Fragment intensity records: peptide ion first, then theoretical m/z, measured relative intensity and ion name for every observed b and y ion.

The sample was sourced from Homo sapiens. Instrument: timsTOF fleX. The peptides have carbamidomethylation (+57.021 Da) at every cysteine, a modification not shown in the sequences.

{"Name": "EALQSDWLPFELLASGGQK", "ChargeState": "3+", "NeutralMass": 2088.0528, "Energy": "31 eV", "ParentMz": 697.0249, "mass": [389.214, 442.230, 476.246, 547.283, 573.811, 660.367, 773.452, 830.368, 902.494, 943.452, 1049.563, 1146.615, 1187.573, 1316.616, 1429.700], "RelativeIntensity": [49, 54, 17, 72, 75, 54, 29, 50, 100, 56, 29, 51, 30, 16, 33], "annotation": ["y4", "b4", "y5", "y6", "y11++", "y7", "y8", "b7", "y9", "b8", "y10", "y11", "b10", "b11", "b12"]}

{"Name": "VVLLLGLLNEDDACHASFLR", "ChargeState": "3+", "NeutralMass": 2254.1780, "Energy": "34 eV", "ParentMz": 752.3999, "mass": [199.144, 312.228, 425.312, 435.271, 522.303, 538.396, 593.341, 595.418, 596.264, 660.786, 708.502, 717.807, 730.399, 774.349, 821.586, 830.891, 859.402, 915.944, 961.467, 972.486, 1029.028, 1064.671, 1078.562, 1191.521, 1434.607], "RelativeIntensity": [15, 17, 7, 12, 10, 10, 6, 15, 15, 13, 22, 20, 5, 15, 16, 11, 100, 21, 2, 11, 13, 11, 12, 12, 6], "annotation": ["b2", "b3", "b4", "y3", "y4", "b5", "y5", "b6", "y10++", "y11++", "b7", "y12++", "y6", "y13++", "b8", "y14++", "y15++", "y16++", "y8", "y17++", "y18++", "b10", "y19++", "y10", "y12"]}

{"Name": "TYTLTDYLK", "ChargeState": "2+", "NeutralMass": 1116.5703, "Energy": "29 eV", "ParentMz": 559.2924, "mass": [265.118, 366.166, 423.260, 538.287, 639.335, 752.419, 853.467, 1016.530], "RelativeIntensity": [48, 25, 35, 12, 51, 28, 100, 9], "annotation": ["b2", "b3", "y3", "y4", "y5", "y6", "y7", "y8"]}

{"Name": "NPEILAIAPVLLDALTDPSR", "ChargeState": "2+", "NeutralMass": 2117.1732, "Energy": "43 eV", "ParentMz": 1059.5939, "mass": [359.204, 454.230, 474.231, 567.314, 575.278, 638.351, 751.435, 759.400, 822.472, 1131.677, 1296.716, 1367.753, 1480.837], "RelativeIntensity": [37, 33, 29, 39, 30, 52, 46, 13, 100, 27, 55, 32, 31], "annotation": ["y3", "b4", "y4", "b5", "y5", "b6", "b7", "y7", "b8", "b11", "y12", "y13", "y14"]}

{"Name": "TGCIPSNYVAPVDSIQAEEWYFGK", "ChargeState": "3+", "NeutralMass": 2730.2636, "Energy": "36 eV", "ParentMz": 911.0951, "mass": [319.107, 351.203, 432.191, 514.266, 515.237, 529.244, 579.267, 700.345, 730.319, 829.388, 834.899, 870.417, 893.382, 919.952, 958.430, 992.451, 1029.468, 1063.488, 1102.021, 1150.547, 1157.526, 1160.541, 1259.609, 1270.610, 1461.668, 1472.669, 1574.752], "RelativeIntensity": [25, 45, 83, 65, 51, 27, 96, 86, 11, 92, 46, 40, 36, 53, 50, 47, 52, 100, 53, 59, 59, 53, 44, 15, 67, 25, 54], "annotation": ["b3", "y3", "b4", "y4", "y8++", "b5", "y9++", "y5", "b7", "y6", "y14++", "y15++", "b8", "y16++", "y7", "b9", "y8", "b10", "y19++", "y20++", "y9", "b11", "b12", "y10", "b14", "y12", "b15"]}

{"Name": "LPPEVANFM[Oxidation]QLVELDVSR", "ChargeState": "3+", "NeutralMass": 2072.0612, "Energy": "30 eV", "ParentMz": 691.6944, "mass": [409.224, 437.239, 476.246, 536.308, 589.330, 718.373, 721.388, 817.441, 868.456, 930.525, 931.969, 1015.492, 1058.584, 1143.550], "RelativeIntensity": [100, 67, 31, 55, 63, 46, 34, 39, 40, 54, 46, 45, 43, 28], "annotation": ["y7++", "b4", "y4", "b5", "y5", "y6", "b7", "y7", "b8", "y8", "y16++", "b9", "y9", "b10"]}

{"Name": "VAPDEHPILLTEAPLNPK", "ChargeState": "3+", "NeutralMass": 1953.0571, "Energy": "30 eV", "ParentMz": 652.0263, "mass": [491.782, 568.345, 639.382, 768.425, 869.473, 892.483, 972.515], "RelativeIntensity": [81, 78, 65, 100, 92, 29, 81], "annotation": ["y9++", "y5", "y6", "y7", "y8", "y16++", "b9"]}

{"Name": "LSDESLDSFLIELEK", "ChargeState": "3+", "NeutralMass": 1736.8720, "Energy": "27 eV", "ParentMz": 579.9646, "mass": [316.150, 389.239, 445.193, 446.263, 518.282, 631.366, 744.450, 760.336, 769.385, 847.368, 891.519, 978.551, 994.436, 1093.578, 1107.520], "RelativeIntensity": [49, 67, 100, 88, 51, 93, 82, 50, 23, 23, 64, 38, 70, 11, 58], "annotation": ["b3", "y3", "b4", "y7++", "y4", "y5", "y6", "b7", "y13++", "b8", "y7", "y8", "b9", "y9", "b10"]}

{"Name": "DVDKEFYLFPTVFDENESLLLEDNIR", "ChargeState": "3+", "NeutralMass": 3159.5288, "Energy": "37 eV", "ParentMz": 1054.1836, "mass": [288.203, 402.246, 517.273, 646.315, 678.330, 727.864, 734.336, 759.400, 780.381, 801.398, 853.915, 872.484, 897.399, 985.568, 1002.500, 1010.483, 1044.975, 1072.600, 1076.034, 1088.491, 1132.576, 1145.034, 1157.551, 1201.576, 1201.642, 1258.118, 1355.652, 1454.720], "RelativeIntensity": [52, 52, 69, 75, 58, 45, 59, 93, 51, 67, 50, 47, 40, 45, 100, 43, 50, 20, 73, 95, 43, 66, 43, 69, 7, 32, 7, 26], "annotation": ["y2", "y3", "y4", "y5", "b11++", "b12++", "b6", "y6", "y13++", "b13++", "y14++", "y7", "b7", "y8", "y17++", "b8", "b17++", "y9", "y18++", "b18++", "y19++", "b19++", "b9", "b20++", "y10", "b21++", "b11", "b12"]}

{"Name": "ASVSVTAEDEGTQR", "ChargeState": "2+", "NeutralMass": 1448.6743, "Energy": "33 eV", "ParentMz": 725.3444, "mass": [258.145, 303.178, 345.177, 404.225, 444.245, 461.247, 545.293, 590.289, 616.330, 705.316, 745.373, 834.359, 860.400, 905.396, 989.442, 1006.444, 1046.464, 1105.512, 1147.511, 1192.544, 1291.612], "RelativeIntensity": [8, 5, 8, 6, 1, 9, 14, 14, 11, 23, 11, 40, 5, 43, 7, 100, 8, 14, 4, 14, 4], "annotation": ["b3", "y2", "b4", "y3", "b5", "y4", "b6", "y5", "b7", "y6", "b8", "y7", "b9", "y8", "b10", "y9", "b11", "y10", "b12", "y11", "y12"]}

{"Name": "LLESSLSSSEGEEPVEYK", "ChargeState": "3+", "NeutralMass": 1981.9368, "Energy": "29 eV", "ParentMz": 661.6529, "mass": [583.764, 627.280, 635.340, 730.398, 764.383, 893.425, 935.434, 950.447, 1166.521, 1219.569], "RelativeIntensity": [68, 97, 89, 66, 56, 73, 90, 100, 63, 27], "annotation": ["y10++", "y11++", "y5", "b7", "y6", "y7", "y17++", "y8", "y10", "b12"]}

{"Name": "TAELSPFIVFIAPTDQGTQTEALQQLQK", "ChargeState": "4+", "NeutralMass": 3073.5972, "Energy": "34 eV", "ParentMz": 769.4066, "mass": [275.171, 379.232, 388.255, 414.751, 415.219, 502.251, 516.314, 529.796, 599.304, 644.349, 644.373, 672.859, 746.372, 757.457, 828.494, 859.456, 893.453, 928.971, 957.536, 958.524, 985.513, 1058.584, 1059.047, 1105.593, 1108.582, 1186.643, 1218.677, 1289.714, 1344.712, 1472.770], "RelativeIntensity": [19, 43, 29, 56, 50, 47, 37, 38, 24, 53, 75, 38, 42, 44, 78, 27, 71, 100, 46, 73, 35, 41, 32, 19, 32, 20, 51, 20, 20, 4], "annotation": ["y2", "y6++", "y3", "y7++", "b4", "b5", "y4", "y9++", "b6", "y11++", "y5", "y12++", "b7", "y6", "y7", "b8", "y16++", "y17++", "y8", "b9", "y18++", "y9", "y19++", "b10", "y20++", "y10", "b11", "b12", "y12", "y13"]}

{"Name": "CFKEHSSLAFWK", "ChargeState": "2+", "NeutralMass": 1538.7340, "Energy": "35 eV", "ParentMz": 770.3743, "mass": [308.106, 333.192, 436.201, 480.261, 551.298, 565.244, 664.382, 702.303, 751.414, 789.335, 838.446, 975.505, 989.451, 1060.488, 1104.547, 1207.556, 1232.642, 1393.636], "RelativeIntensity": [40, 99, 57, 58, 100, 43, 45, 52, 29, 7, 43, 74, 45, 60, 89, 51, 59, 18], "annotation": ["b2", "y2", "b3", "y3", "y4", "b4", "y5", "b5", "y6", "b6", "y7", "y8", "b8", "b9", "y9", "b10", "y10", "b11"]}